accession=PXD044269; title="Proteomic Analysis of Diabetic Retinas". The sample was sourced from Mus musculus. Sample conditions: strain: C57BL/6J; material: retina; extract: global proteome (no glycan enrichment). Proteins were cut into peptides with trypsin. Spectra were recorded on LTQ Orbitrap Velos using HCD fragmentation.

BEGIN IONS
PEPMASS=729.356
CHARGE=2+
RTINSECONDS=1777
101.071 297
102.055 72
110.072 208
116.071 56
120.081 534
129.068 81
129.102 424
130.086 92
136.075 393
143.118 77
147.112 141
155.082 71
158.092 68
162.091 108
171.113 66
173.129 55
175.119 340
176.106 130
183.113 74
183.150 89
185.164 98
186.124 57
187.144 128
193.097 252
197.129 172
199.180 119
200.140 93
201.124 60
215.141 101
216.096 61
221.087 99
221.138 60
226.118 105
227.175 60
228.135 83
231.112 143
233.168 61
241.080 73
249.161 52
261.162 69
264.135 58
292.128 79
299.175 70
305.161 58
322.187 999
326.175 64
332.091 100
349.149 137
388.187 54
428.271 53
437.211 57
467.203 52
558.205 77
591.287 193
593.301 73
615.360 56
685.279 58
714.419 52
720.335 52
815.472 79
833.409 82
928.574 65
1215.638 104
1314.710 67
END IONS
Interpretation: GYQYLLEPGDFR (prob. 0.99)
PTMs: none | Calculated monoisotopic mass: 1456.6987 Da | Protein match: Beta-crystallin B1 (Crybb1, Q9WVJ5) | Organism: Mus musculus | Observed mass: 1456.697 Da
Fragment matches: 101.071 imm(Q) | 102.055 imm(E) | 120.081 imm(F) | 136.075 imm(Y) | 158.092 y1-NH3 | 175.119 y1 | 193.097 a2 | 305.161 y2-NH3 | 322.187 y2 | 349.149 b3 | 437.211 y3 | 591.287 y5 | 720.335 y6 | 833.409 y7